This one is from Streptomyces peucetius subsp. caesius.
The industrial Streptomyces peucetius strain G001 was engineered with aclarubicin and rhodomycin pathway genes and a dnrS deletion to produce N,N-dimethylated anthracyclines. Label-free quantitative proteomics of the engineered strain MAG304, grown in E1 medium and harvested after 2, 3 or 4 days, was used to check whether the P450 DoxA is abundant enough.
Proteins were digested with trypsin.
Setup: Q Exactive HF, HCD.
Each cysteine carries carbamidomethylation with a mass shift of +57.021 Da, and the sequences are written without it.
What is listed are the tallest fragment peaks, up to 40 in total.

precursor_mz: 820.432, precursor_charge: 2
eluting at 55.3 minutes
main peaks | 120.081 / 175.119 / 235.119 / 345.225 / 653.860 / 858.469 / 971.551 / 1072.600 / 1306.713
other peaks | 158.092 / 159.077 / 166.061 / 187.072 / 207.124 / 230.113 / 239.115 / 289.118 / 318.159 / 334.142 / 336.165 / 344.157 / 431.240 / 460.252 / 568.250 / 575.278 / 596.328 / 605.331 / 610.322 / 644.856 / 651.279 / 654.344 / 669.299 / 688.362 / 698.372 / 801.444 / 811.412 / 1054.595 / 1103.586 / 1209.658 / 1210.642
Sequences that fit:
1. DAFPHTIGLLDDAVR - highly likely
Mods: none; Theoretical neutral mass: 1638.8366 Da; Bond coverage: 12 of 14; From protein: Cobaltochelatase subunit CobN (cobN, A0ABY6I545); Location: 925-939; Measured neutral mass: 1638.849 Da; Order not fixed by the main ion series: D1-A2, A13-V14
Marked peaks: [(235.119, "internal-PH"), (1072.600, "y10"), (858.469, "y8"), (120.081, "F immonium"), (971.551, "y9"), (175.119, "y1"), (345.225, "y3"), (1306.713, "y12"), (653.860, "y12++"), (460.252, "y4"), (207.124, "internal-PH-CO"), (644.856, "y12-H2O++"), (1054.595, "y10-H2O"), (1209.658, "y11"), (596.328, "y11-H2O++"), (605.331, "y11++"), (336.165, "internal-PHT"), (187.072, "b2"), (688.362, "y6"), (159.077, "a2"), (801.444, "y7"), (239.115, "internal-HT"), (334.142, "b3"), (568.250, "b5"), (669.299, "b6"), (575.278, "y5"), (158.092, "y1-NH3")]